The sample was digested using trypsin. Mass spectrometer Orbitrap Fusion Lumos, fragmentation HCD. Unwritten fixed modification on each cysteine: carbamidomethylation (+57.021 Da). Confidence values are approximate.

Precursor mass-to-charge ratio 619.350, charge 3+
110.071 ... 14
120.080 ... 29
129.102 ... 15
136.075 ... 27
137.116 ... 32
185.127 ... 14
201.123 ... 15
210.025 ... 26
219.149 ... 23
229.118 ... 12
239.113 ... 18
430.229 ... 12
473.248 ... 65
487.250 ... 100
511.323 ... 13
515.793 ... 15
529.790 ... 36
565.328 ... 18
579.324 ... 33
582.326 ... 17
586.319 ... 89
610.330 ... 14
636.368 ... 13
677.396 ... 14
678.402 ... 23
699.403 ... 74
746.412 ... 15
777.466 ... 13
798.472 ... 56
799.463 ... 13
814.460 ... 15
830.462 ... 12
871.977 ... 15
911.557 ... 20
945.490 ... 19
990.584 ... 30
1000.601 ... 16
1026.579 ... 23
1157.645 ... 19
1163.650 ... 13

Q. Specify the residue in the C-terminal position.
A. R, arginine.

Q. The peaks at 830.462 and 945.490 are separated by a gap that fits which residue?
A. With a residue mass of 115.027, aspartate (D) matches the gap of 115.028.

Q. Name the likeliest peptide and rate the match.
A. LDK[+8.0142]SQIHDIVLVGGSTR[+10.0083]
How sure: very strong, 99%

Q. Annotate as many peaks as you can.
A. 110.071: imm(H) | 185.127: y(1) | 201.123: a(2) | 229.118: b(2) | 430.229: y(4) | 473.248: b(8)^2 | 487.250: y(5) | 529.790: b(9)^2 | 579.324: b(10)^2 | 582.326: y(11)^2 | 586.319: y(6) | 699.403: y(7) | 746.412: y(14)^2 | 798.472: y(8) | 814.460: y(15)^2 | 830.462: b(7) | 871.977: y(16)^2 | 911.557: y(9) | 945.490: b(8) | 1026.579: y(10) | 1157.645: b(10) | 1163.650: y(11)

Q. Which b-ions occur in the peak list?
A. b2, b7, b8, b9 and b10.